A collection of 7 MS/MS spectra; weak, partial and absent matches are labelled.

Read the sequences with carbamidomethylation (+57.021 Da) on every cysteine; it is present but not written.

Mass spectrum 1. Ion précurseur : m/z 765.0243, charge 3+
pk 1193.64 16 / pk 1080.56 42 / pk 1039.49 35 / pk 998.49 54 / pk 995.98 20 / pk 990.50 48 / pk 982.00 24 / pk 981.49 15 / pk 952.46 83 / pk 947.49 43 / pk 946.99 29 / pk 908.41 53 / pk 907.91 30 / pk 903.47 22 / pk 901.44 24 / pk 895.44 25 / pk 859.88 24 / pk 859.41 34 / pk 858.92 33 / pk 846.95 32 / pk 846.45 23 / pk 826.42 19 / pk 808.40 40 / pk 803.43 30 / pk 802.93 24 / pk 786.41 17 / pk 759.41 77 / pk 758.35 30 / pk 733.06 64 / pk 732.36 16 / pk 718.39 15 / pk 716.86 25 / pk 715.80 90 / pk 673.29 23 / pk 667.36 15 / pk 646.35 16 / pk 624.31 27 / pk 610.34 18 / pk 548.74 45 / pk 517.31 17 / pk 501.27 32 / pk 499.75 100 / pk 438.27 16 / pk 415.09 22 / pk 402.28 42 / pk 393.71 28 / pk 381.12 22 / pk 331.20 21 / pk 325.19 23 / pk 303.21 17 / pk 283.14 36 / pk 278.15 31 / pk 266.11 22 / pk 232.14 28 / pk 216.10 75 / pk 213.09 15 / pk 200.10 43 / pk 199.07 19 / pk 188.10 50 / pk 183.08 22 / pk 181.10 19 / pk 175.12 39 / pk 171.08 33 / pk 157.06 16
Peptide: NTSSNSSPLNLKGS(+79.97)SEQLHGR
Assignment confidence: probable, 90%
Alternatives: NTSSNSSPLNLKGSS(+79.97)EQLHGR [unlikely, 5%]
Modifications: phosphorylation on S14
Calculated mass: 2292.0496 Da
Mass error: +0.7 ppm
Matched peaks for the leading candidate:
pk 1193.64 16 "y11-H3PO4" / pk 1080.56 42 "y10-H3PO4" / pk 1039.49 35 "y19^2" / pk 998.49 54 "unassigned" / pk 995.98 20 "y18^2" / pk 990.50 48 "y19-H3PO4^2" / pk 982.00 24 "unassigned" / pk 981.49 15 "unassigned" / pk 952.46 83 "y17^2" / pk 947.49 43 "y18-H3PO4^2 13C" / pk 946.99 29 "y18-H3PO4^2" / pk 908.41 53 "unassigned" / pk 907.91 30 "unassigned" / pk 903.47 22 "y17-H3PO4^2" / pk 901.44 24 "unassigned" / pk 895.44 25 "y16^2" / pk 859.88 24 "unassigned" / pk 859.41 34 "unassigned" / pk 858.92 33 "unassigned" / pk 846.95 32 "y16-H3PO4^2 13C" / pk 846.45 23 "y16-H3PO4^2" / pk 826.42 19 "y7" / pk 808.40 40 "y14^2" / pk 803.43 30 "y15-H3PO4^2 13C" / pk 802.93 24 "y15-H3PO4^2" / pk 786.41 17 "unassigned" / pk 759.41 77 "y14-H3PO4^2" / pk 758.35 30 "unassigned" / pk 733.06 64 "unassigned" / pk 732.36 16 "prec-H3PO4^3" / pk 718.39 15 "unassigned" / pk 716.86 25 "unassigned" / pk 715.80 90 "unassigned" / pk 673.29 23 "unassigned" / pk 667.36 15 "unassigned" / pk 646.35 16 "unassigned" / pk 624.31 27 "unassigned" / pk 610.34 18 "y5" / pk 548.74 45 "unassigned" / pk 517.31 17 "unassigned" / pk 501.27 32 "unassigned" / pk 499.75 100 "unassigned" / pk 438.27 16 "int PLNL" / pk 415.09 22 "unassigned" / pk 402.28 42 "unassigned" / pk 393.71 28 "unassigned" / pk 381.12 22 "unassigned" / pk 331.20 21 "unassigned" / pk 325.19 23 "int PLN" / pk 303.21 17 "unassigned" / pk 283.14 36 "unassigned" / pk 278.15 31 "unassigned" / pk 266.11 22 "unassigned" / pk 232.14 28 "y2" / pk 216.10 75 "b2" / pk 213.09 15 "unassigned" / pk 200.10 43 "unassigned" / pk 199.07 19 "b2-NH3" / pk 188.10 50 "a2" / pk 183.08 22 "unassigned" / pk 181.10 19 "unassigned" / pk 175.12 39 "y1" / pk 171.08 33 "unassigned" / pk 157.06 16 "unassigned"

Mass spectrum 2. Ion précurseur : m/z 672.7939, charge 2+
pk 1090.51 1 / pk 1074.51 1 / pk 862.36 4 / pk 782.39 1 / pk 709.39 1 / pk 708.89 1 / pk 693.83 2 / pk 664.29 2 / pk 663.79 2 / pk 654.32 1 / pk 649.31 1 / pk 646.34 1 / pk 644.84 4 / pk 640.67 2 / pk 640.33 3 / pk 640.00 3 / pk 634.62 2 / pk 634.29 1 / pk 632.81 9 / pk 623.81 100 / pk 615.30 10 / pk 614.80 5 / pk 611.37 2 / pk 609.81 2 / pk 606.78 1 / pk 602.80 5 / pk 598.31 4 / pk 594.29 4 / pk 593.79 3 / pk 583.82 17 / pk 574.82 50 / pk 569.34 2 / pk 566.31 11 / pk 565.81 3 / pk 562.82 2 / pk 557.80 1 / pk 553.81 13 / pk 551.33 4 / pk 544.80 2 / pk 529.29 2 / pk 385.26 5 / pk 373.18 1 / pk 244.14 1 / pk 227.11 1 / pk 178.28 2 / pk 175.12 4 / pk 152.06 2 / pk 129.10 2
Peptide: not identified

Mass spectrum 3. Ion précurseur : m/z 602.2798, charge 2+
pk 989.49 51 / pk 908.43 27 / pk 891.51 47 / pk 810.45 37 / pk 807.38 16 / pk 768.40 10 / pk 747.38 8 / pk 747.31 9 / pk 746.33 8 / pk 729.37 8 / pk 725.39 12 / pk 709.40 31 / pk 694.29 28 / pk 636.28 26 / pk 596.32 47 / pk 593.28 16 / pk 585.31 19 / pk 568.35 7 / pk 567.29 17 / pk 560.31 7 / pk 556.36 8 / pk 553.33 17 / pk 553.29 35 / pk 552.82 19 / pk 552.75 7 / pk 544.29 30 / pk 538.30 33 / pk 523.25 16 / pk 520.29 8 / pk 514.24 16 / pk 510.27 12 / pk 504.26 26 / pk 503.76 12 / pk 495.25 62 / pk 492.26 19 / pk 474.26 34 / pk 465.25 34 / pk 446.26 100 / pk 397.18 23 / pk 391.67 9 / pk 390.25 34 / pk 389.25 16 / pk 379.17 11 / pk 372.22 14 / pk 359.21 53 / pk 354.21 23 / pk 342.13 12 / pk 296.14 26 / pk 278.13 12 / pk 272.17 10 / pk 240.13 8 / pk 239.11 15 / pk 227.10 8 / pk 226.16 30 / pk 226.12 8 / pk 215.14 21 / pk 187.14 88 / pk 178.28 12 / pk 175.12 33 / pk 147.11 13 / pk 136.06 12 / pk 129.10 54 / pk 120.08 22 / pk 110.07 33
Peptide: SAHTLGPT(+79.97)PSR
Assignment confidence: confident, 98%
Modifications: phosphorylation on T8
Calculated mass: 1202.5445 Da
Mass error: +0.5 ppm
Matched peaks:
pk 989.49 51 "unassigned" / pk 908.43 27 "y8" / pk 891.51 47 "unassigned" / pk 810.45 37 "y8-H3PO4" / pk 807.38 16 "y7" / pk 768.40 10 "unassigned" / pk 747.38 8 "b8-H3PO4" / pk 747.31 9 "unassigned" / pk 746.33 8 "unassigned" / pk 729.37 8 "unassigned" / pk 725.39 12 "unassigned" / pk 709.40 31 "y7-H3PO4" / pk 694.29 28 "y6" / pk 636.28 26 "unassigned" / pk 596.32 47 "y6-H3PO4" / pk 593.28 16 "prec-H2O^2" / pk 585.31 19 "unassigned" / pk 568.35 7 "unassigned" / pk 567.29 17 "b6" / pk 560.31 7 "unassigned" / pk 556.36 8 "unassigned" / pk 553.33 17 "unassigned" / pk 553.29 35 "prec-H3PO4^2" / pk 552.82 19 "unassigned" / pk 552.75 7 "unassigned" / pk 544.29 30 "unassigned" / pk 538.30 33 "unassigned" / pk 523.25 16 "y9^2" / pk 520.29 8 "unassigned" / pk 514.24 16 "y9-H2O^2" / pk 510.27 12 "b5" / pk 504.26 26 "unassigned" / pk 503.76 12 "unassigned" / pk 495.25 62 "unassigned" / pk 492.26 19 "b5-H2O" / pk 474.26 34 "y9-H3PO4^2" / pk 465.25 34 "unassigned" / pk 446.26 100 "unassigned" / pk 397.18 23 "b4" / pk 391.67 9 "unassigned" / pk 390.25 34 "unassigned" / pk 389.25 16 "unassigned" / pk 379.17 11 "b4-H2O" / pk 372.22 14 "unassigned" / pk 359.21 53 "y3" / pk 354.21 23 "unassigned" / pk 342.13 12 "unassigned" / pk 296.14 26 "b3" / pk 278.13 12 "b3-H2O" / pk 272.17 10 "unassigned" / pk 240.13 8 "unassigned" / pk 239.11 15 "unassigned" / pk 227.10 8 "unassigned" / pk 226.16 30 "unassigned" / pk 226.12 8 "unassigned" / pk 215.14 21 "unassigned" / pk 187.14 88 "unassigned" / pk 178.28 12 "unassigned" / pk 175.12 33 "y1" / pk 147.11 13 "unassigned" / pk 136.06 12 "unassigned" / pk 129.10 54 "unassigned" / pk 120.08 22 "unassigned" / pk 110.07 33 "imm. H"

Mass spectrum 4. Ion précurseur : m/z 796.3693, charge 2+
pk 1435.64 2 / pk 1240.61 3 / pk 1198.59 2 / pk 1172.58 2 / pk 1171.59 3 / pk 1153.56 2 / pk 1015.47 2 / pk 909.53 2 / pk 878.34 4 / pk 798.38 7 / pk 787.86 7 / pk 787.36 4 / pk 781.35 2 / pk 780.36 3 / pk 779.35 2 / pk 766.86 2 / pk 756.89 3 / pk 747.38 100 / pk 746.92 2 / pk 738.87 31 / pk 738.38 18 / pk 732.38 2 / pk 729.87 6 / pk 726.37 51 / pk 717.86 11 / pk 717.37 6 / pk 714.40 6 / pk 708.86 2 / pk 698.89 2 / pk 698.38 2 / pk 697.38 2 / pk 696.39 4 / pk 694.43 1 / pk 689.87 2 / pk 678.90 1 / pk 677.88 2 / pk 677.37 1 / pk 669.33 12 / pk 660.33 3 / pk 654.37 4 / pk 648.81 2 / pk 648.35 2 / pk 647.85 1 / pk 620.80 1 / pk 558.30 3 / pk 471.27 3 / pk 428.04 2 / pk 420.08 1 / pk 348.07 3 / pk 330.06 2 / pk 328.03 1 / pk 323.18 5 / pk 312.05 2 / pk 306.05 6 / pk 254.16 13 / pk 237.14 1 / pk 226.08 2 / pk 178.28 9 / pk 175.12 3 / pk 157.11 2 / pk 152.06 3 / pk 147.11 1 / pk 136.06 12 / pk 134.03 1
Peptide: no reliable match

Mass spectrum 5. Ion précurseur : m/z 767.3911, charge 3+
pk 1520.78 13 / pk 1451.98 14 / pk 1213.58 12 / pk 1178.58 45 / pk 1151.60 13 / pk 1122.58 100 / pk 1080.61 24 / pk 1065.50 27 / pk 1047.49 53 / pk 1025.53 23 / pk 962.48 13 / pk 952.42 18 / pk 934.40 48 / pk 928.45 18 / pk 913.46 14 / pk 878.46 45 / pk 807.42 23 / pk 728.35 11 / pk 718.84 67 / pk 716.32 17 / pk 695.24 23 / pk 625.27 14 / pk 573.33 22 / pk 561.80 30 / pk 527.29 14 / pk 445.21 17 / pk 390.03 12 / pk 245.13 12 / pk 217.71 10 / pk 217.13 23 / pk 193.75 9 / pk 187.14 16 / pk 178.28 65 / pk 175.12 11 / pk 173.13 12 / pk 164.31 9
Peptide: no reliable match

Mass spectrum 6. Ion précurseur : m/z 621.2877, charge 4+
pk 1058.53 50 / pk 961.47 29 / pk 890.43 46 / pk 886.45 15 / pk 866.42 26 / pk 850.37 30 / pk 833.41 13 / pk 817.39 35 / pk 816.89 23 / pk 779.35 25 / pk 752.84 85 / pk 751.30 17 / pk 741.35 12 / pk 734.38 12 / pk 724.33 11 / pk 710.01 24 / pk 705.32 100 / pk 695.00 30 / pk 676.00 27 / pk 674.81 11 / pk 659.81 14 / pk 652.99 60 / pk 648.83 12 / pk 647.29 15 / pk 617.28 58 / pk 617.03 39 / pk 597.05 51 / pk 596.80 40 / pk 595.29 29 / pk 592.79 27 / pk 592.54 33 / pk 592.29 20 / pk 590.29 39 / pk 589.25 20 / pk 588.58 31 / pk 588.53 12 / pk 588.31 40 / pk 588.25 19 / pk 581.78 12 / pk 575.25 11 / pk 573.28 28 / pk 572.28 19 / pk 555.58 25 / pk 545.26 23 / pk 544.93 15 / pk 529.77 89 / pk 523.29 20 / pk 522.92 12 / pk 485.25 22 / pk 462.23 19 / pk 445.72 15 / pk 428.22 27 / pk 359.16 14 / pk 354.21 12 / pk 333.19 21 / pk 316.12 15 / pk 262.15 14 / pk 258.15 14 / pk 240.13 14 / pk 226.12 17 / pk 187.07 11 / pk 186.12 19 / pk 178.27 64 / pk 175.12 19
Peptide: KETS(+79.97)PQVKGEEMPAGKDQEASR
Assignment confidence: probable, 85%
Alternatives: KET(+79.97)SPQVKGEEMPAGKDQEASR [unlikely, 15%]
Modifications: phosphorylation on S4
Calculated mass: 2481.1207 Da
Mass error: +0.4 ppm
Matched peaks for the leading candidate:
pk 1058.53 50 "y10" / pk 961.47 29 "y9" / pk 890.43 46 "y8" / pk 886.45 15 "unassigned" / pk 866.42 26 "y16^2" / pk 850.37 30 "b7" / pk 833.41 13 "y7" / pk 817.39 35 "y15^2 13C" / pk 816.89 23 "y15^2" / pk 779.35 25 "unassigned" / pk 752.84 85 "y14^2" / pk 751.30 17 "b6" / pk 741.35 12 "unassigned" / pk 734.38 12 "unassigned" / pk 724.33 11 "y13^2" / pk 710.01 24 "unassigned" / pk 705.32 100 "y6" / pk 695.00 30 "unassigned" / pk 676.00 27 "unassigned" / pk 674.81 11 "unassigned" / pk 659.81 14 "y12^2" / pk 652.99 60 "y18^3" / pk 648.83 12 "unassigned" / pk 647.29 15 "b11^2" / pk 617.28 58 "prec-NH3^4 13C" / pk 617.03 39 "prec-NH3^4" / pk 597.05 51 "prec-H3PO4^4 13C" / pk 596.80 40 "prec-H3PO4^4" / pk 595.29 29 "y11^2" / pk 592.79 27 "unassigned" / pk 592.54 33 "unassigned" / pk 592.29 20 "unassigned" / pk 590.29 39 "y5" / pk 589.25 20 "unassigned" / pk 588.58 31 "unassigned" / pk 588.53 12 "unassigned" / pk 588.31 40 "unassigned" / pk 588.25 19 "unassigned" / pk 581.78 12 "unassigned" / pk 575.25 11 "unassigned" / pk 573.28 28 "unassigned" / pk 572.28 19 "y5-H2O" / pk 555.58 25 "unassigned" / pk 545.26 23 "y15^3 13C" / pk 544.93 15 "y15^3" / pk 529.77 89 "y10^2" / pk 523.29 20 "unassigned" / pk 522.92 12 "unassigned" / pk 485.25 22 "unassigned" / pk 462.23 19 "y4" / pk 445.72 15 "y8^2" / pk 428.22 27 "b4-H3PO4" / pk 359.16 14 "unassigned" / pk 354.21 12 "int PAGK" / pk 333.19 21 "y3" / pk 316.12 15 "int GEE" / pk 262.15 14 "y2" / pk 258.15 14 "b2" / pk 240.13 14 "b2-H2O" / pk 226.12 17 "int PQ" / pk 187.07 11 "int GE" / pk 186.12 19 "int KG" / pk 178.27 64 "unassigned" / pk 175.12 19 "y1"

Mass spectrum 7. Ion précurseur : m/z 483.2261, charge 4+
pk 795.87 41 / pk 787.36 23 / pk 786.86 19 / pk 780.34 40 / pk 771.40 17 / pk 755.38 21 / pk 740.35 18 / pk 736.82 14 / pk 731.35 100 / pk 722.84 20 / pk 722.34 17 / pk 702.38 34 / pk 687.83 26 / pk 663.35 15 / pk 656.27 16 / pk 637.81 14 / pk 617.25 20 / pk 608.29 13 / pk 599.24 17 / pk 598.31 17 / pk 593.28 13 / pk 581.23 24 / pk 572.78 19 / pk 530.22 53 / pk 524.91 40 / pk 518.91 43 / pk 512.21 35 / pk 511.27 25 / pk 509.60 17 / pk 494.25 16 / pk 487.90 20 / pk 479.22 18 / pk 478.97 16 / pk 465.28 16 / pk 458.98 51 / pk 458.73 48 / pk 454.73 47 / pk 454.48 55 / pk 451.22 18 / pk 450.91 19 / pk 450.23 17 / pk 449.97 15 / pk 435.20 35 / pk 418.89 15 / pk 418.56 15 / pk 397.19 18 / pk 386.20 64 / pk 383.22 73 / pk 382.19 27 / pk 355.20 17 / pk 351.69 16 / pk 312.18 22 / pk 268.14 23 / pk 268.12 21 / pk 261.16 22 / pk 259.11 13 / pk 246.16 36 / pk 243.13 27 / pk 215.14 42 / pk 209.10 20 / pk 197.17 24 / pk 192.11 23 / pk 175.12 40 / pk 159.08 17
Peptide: KLESTESRSS(+79.97)FSQHAR
Assignment confidence: possible, 40%
Alternatives: KLESTESRS(+79.97)SFSQHAR [unlikely, 30%]; KLESTESRSSFS(+79.97)QHAR [unlikely, 15%]; KLESTES(+79.97)RSSFSQHAR [unlikely, 15%]
Matched peaks for the leading candidate:
pk 795.87 41 "y14-H3PO4^2" / pk 787.36 23 "unassigned" / pk 786.86 19 "unassigned" / pk 780.34 40 "y13^2" / pk 771.40 17 "unassigned" / pk 755.38 21 "unassigned" / pk 740.35 18 "unassigned" / pk 736.82 14 "y12^2" / pk 731.35 100 "y13-H3PO4^2" / pk 722.84 20 "unassigned" / pk 722.34 17 "unassigned" / pk 702.38 34 "unassigned" / pk 687.83 26 "y12-H3PO4^2" / pk 663.35 15 "unassigned" / pk 656.27 16 "unassigned" / pk 637.81 14 "unassigned" / pk 617.25 20 "unassigned" / pk 608.29 13 "unassigned" / pk 599.24 17 "unassigned" / pk 598.31 17 "y5" / pk 593.28 13 "unassigned" / pk 581.23 24 "unassigned" / pk 572.78 19 "y10-H3PO4^2" / pk 530.22 53 "unassigned" / pk 524.91 40 "unassigned" / pk 518.91 43 "unassigned" / pk 512.21 35 "unassigned" / pk 511.27 25 "y4" / pk 509.60 17 "unassigned" / pk 494.25 16 "y4-NH3" / pk 487.90 20 "unassigned" / pk 479.22 18 "prec-NH3^4 13C" / pk 478.97 16 "prec-NH3^4" / pk 465.28 16 "unassigned" / pk 458.98 51 "prec-H3PO4^4 13C" / pk 458.73 48 "prec-H3PO4^4" / pk 454.73 47 "unassigned" / pk 454.48 55 "unassigned" / pk 451.22 18 "y8-H3PO4^2" / pk 450.91 19 "unassigned" / pk 450.23 17 "unassigned" / pk 449.97 15 "unassigned" / pk 435.20 35 "unassigned" / pk 418.89 15 "unassigned" / pk 418.56 15 "unassigned" / pk 397.19 18 "unassigned" / pk 386.20 64 "unassigned" / pk 383.22 73 "y3" / pk 382.19 27 "unassigned" / pk 355.20 17 "unassigned" / pk 351.69 16 "unassigned" / pk 312.18 22 "unassigned" / pk 268.14 23 "unassigned" / pk 268.12 21 "unassigned" / pk 261.16 22 "unassigned" / pk 259.11 13 "unassigned" / pk 246.16 36 "y2" / pk 243.13 27 "unassigned" / pk 215.14 42 "unassigned" / pk 209.10 20 "unassigned" / pk 197.17 24 "unassigned" / pk 192.11 23 "y3^2" / pk 175.12 40 "y1" / pk 159.08 17 "unassigned"

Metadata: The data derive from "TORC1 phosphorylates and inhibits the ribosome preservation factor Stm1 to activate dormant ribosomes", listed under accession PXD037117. Species listed for the study: Saccharomyces cerevisiae and Homo sapiens. Spectra were acquired on Orbitrap Fusion Lumos.